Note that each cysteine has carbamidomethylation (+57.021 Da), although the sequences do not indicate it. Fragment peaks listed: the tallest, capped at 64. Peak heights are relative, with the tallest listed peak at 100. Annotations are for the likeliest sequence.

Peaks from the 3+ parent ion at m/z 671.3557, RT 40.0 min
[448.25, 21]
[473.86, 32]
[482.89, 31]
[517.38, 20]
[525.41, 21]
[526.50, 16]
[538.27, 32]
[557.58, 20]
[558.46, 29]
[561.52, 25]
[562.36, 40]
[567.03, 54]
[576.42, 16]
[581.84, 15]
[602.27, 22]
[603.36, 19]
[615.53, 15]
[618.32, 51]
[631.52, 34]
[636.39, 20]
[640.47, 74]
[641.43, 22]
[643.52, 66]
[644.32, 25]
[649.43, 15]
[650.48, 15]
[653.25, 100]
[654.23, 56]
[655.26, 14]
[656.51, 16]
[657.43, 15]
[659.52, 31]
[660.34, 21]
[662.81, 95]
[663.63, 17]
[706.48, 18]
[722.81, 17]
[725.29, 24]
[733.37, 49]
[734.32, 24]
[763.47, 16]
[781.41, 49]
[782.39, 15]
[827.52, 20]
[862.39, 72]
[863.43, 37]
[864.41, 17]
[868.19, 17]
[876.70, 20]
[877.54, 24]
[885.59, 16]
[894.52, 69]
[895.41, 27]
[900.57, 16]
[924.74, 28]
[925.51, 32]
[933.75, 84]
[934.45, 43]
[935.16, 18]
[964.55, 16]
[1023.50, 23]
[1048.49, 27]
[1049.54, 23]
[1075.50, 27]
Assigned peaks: 482.89 is b9^2; 602.27 is y5; 640.47 is b12^2; 733.37 is y6; 734.32 is y6 isotope; 763.47 is b14^2; 827.52 is b15^2; 862.39 is y7; 863.43 is y7 isotope; 933.75 is b17^2; 934.45 is y16^2; 964.55 is b9; 1048.49 is y9; 1049.54 is y9 isotope
Top candidate: GSLQVHQTLSVEMDQVLK (99%)
Modifications: none
Formula: C86H146N24O29S
Error: +2.2 ppm
Share of listed intensity explained: 27%
Cleavages seen: 8 of 17
Measured neutral mass: 2011.045 Da
Order not shown by the fragments: G1-S2, L3-L9, S10-V11, V16-L17

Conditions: The sample: run type: standard; material: synthetic tryptic peptide pool. These are CID spectra acquired on Orbitrap Fusion ETD. Fragment masses are of low resolution, good to about 0.5 m/z. Origin: chemical peptide synthesis.